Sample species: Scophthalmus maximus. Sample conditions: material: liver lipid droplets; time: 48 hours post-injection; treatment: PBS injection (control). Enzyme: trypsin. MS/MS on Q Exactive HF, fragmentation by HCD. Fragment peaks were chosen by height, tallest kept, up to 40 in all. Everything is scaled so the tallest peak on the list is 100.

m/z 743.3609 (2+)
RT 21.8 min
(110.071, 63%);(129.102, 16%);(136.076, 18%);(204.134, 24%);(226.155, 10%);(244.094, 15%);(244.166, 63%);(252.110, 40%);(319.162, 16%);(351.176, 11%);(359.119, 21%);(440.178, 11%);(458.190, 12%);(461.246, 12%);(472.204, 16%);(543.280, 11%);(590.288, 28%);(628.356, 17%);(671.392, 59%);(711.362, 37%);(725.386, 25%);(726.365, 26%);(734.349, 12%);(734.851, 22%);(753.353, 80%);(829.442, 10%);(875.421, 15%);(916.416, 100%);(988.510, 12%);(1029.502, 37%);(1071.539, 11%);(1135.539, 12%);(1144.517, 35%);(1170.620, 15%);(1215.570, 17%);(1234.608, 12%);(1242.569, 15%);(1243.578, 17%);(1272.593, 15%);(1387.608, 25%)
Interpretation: HNVM(ox)ISTEWGAPK [90%]
Mods: oxidation on M4 | Chemical formula: C65H100N18O20S | Matched intensity: 38% | Cleavages seen: 5 of 12 | Measured neutral mass: 1484.707 Da
Ion assignments: 244.166 is y2 +PK; 875.421 is y8; 988.510 is y9 +I; 1135.539 is y10 +M(ox); 1234.608 is y11 +V; 252.110 is b2 +HN; 351.176 is b3 +V; 1242.569 is b11; 129.102 is y1-18; 226.155 is y2-18; 1071.539 is y10-64; 1170.620 is y11-64; 711.362 is prec-64^2; 734.349 is prec-18^2; 734.851 is prec-17^2; 110.071 is imm(H); 1243.578 is b11 isotope